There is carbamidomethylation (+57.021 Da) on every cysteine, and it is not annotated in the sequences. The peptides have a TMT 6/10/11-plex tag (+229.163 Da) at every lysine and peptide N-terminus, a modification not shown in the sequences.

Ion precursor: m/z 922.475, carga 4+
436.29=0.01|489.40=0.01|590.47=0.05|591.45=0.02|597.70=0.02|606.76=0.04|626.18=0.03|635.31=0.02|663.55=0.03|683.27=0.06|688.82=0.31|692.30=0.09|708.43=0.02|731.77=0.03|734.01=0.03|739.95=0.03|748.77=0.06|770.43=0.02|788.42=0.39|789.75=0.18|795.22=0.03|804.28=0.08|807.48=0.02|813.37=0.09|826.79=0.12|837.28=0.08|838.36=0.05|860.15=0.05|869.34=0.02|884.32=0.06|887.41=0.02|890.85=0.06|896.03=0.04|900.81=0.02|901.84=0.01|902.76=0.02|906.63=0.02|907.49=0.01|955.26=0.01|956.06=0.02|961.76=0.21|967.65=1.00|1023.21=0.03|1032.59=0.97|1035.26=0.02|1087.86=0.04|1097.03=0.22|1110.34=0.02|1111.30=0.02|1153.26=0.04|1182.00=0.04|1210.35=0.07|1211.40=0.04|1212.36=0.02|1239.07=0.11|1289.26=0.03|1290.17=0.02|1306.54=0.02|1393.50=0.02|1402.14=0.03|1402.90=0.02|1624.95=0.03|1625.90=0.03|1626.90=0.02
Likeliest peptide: TASTPTPPQTGGGLEPQANGETPQ[Deamidated]VAVIVRPDDR (toss-up) / TASTPTPPQTGGGLEPQAN[Deamidated]GETPQVAVIVRPDDR (long shot)
Localization is not certain.
Measured neutral mass: 3685.871 Da
Peak identities (first sequence):
| m/z | ion |
|---|---|
| 590.47 | b4+ |
| 591.45 | b4+ 13C |
| 688.82 | y19+++ |
| 734.01 | y13++ |
| 770.43 | b6-H2O+ |
| 788.42 | b6+ |
| 813.37 | b15++ |
| 826.79 | y15++ |
| 967.65 | y28+++ |
| 1097.03 | y20++ |
| 1239.07 | y24++ |
| 1289.26 | y25++ |
| 1624.95 | b15+ |
| 1625.90 | b15+ 13C |

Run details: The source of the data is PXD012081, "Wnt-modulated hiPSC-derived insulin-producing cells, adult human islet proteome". The sample derives from Homo sapiens. Experimental condition: run type: fraction series; material: hiPSC-derived pancreatic endocrine cells and adult pancreatic islets (mixed in TMT pool); extract: basic pH reversed-phase peptide fraction. Digest: trypsin. For these measurements the instrument was Orbitrap Fusion and fragmentation was done by CID. Fragment tolerance: 0.5 m/z.